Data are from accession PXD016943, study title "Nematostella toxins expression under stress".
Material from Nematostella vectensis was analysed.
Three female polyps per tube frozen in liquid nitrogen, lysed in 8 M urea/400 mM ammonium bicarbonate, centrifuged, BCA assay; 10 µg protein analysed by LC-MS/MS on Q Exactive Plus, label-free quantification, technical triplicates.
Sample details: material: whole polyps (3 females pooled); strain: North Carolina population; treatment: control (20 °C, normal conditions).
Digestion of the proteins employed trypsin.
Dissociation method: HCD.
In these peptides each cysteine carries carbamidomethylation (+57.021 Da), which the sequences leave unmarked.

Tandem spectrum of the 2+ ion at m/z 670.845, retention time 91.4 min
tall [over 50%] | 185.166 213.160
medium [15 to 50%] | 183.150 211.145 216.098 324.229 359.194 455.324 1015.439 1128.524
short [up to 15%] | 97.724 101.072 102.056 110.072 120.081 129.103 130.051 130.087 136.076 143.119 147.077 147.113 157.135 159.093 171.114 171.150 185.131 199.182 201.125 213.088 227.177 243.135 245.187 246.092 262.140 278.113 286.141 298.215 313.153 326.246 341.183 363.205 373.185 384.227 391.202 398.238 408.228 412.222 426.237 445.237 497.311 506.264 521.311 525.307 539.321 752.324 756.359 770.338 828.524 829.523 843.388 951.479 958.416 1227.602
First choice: IVLGDSSYFPDK
Certainty: near certain, 99%
Elemental formula: C62H93N13O20 | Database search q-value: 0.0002 | Protein match: Rab GDP dissociation inhibitor (NEMVEDRAFT_v1g163393, A7RW44) | Species: Nematostella vectensis | Measured neutral mass: 1339.675 Da | Stretches of unproven order: S7-Y8
Ion assignments:
| m/z | ion |
|---|---|
| 147.11 | y1 |
| 262.14 | y2 |
| 359.19 | y3 |
| 506.26 | y4 |
| 756.36 | y6 |
| 843.39 | y7 |
| 958.42 | y8 |
| 1015.44 | y9 |
| 1128.52 | y10 |
| 1227.60 | y11 |
| 213.16 | b2 |
| 326.25 | b3 |
| 129.10 | y1-H2O |
| 130.09 | y1-NH3 |
| 341.18 | y3-H2O |
| 185.17 | a2 |
| 143.12 | int(LG-CO) |
| 171.11 | int(LG) |
| 213.09 | int(PD) |
| 286.14 | int(LGD) |
| 120.08 | imm F |
| 136.08 | imm Y |